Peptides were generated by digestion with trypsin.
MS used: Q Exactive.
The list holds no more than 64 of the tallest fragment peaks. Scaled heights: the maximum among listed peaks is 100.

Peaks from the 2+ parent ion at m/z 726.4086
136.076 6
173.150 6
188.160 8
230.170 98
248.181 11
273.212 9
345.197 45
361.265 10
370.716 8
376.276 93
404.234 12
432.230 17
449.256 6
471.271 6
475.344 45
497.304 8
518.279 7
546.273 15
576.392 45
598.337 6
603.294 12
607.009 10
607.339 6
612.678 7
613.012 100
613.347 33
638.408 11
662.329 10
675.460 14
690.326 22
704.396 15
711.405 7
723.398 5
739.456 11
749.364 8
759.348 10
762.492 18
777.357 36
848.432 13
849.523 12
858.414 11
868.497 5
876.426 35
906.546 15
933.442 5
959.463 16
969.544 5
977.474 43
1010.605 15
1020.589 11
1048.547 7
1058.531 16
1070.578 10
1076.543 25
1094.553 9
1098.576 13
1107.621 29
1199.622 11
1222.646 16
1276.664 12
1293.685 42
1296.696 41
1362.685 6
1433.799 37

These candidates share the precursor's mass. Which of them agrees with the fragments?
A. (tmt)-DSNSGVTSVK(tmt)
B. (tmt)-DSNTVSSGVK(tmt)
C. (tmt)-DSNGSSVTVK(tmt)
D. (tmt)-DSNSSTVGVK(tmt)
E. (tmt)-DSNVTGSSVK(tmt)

The answer is C.

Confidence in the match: secure
Annotated peaks:
ion	m/z
y1	376.276
y2	475.344
y3	576.392
y4	675.460
y5	762.492
y6	849.523
y7	906.546
y8	1020.589
y9	1107.621
b1	345.197
b2	432.230
b3	546.273
b4	603.294
b5	690.326
b6	777.357
b7	876.426
b8	977.474
b9	1076.543
b6-18	759.348
b7-18	858.414
b8-18	959.463
b9-18	1058.531
a2	404.234
a3	518.279
a5	662.329
a6	749.364
a7	848.432
a9	1048.547
cleaved tag	230.170